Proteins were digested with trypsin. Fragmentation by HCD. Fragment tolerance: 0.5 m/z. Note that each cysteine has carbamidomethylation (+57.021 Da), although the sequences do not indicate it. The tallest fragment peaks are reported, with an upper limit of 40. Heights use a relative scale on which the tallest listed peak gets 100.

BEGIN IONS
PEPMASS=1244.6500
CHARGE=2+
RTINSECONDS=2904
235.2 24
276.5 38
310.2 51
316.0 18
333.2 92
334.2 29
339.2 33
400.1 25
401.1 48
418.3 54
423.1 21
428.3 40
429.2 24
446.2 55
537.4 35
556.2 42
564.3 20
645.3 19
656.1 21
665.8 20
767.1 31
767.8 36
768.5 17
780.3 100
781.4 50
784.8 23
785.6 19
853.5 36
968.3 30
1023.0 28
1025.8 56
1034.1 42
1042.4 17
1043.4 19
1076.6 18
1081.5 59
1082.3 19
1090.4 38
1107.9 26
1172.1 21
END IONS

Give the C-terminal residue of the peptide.
Lysine, K.

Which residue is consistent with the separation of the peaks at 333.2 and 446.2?
The difference is 113.0, which corresponds to leucine or isoleucine (L/I), residue mass 113.1.

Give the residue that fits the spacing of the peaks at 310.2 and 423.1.
The step is 112.9; leucine or isoleucine (L/I) has residue mass 113.1 and matches it.

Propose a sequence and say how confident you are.
QFGIKPIPHIESVFDGGENIYK
Assignment confidence: secure
Runners-up: -

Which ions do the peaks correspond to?
780.3 (y7); 333.2 (b3); 446.2 (b4); 418.3 (a4); 310.2 (y2); 781.4 (y7 isotope); 428.3 (b4-H2O); 537.4 (y4); 784.8 (b7); 423.1 (y3); 316.0 (b3-NH3); 1042.4 (y9)

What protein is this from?
5-amino-6-(5-phospho-D-ribitylamino)uracil phosphatase YwtE (ywtE, P96741), residues 146 to 167.

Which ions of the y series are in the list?
y2, y3, y4, y7 and y9.

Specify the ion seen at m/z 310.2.
At m/z 310.2: y2, corresponding to the last 2 residues (YK), charge 1+.